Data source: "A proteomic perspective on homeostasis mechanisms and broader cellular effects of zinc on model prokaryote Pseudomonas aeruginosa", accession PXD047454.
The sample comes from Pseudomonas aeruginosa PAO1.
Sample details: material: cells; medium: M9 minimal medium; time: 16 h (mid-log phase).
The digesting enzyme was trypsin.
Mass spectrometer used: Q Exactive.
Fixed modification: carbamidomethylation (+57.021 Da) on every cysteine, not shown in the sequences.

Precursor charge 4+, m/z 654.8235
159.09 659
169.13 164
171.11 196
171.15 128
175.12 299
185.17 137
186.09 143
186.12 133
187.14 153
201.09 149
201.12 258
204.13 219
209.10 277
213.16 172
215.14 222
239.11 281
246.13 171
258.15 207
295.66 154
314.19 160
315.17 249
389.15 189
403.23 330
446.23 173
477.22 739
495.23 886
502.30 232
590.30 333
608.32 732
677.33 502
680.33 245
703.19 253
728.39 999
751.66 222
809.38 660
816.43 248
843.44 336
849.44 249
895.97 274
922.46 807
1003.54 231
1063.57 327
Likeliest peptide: HAQGTICYTTSPVHTIEAFVAQGK - probable, 90%
Mass error: -5.9 ppm; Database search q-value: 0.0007; Protein: Probable transcarboxylase subunit (PA5435, Q9HTD1); Position in protein: 144-167; Taxon: Pseudomonas aeruginosa; Measured neutral mass: 2615.265 Da; Order not fixed by the main ion series: H1-A2, Q3-T5, C7-Y8, T9-H14, T15-I16, E17-F19, A21-Q22, G23-K24
Fragment ions:
  204.13 y2
  403.23 y4
  502.30 y5
  849.44 y8
  1063.57 y10
  843.44 y16(2+)
  209.10 b2
  495.23 b5
  608.32 b6
  186.12 y2-18
  315.17 y3-17
  477.22 b5-18
  239.11 b5-18(2+)
  590.30 b6-18
  295.66 b6-18(2+)
  446.23 FVAQ internal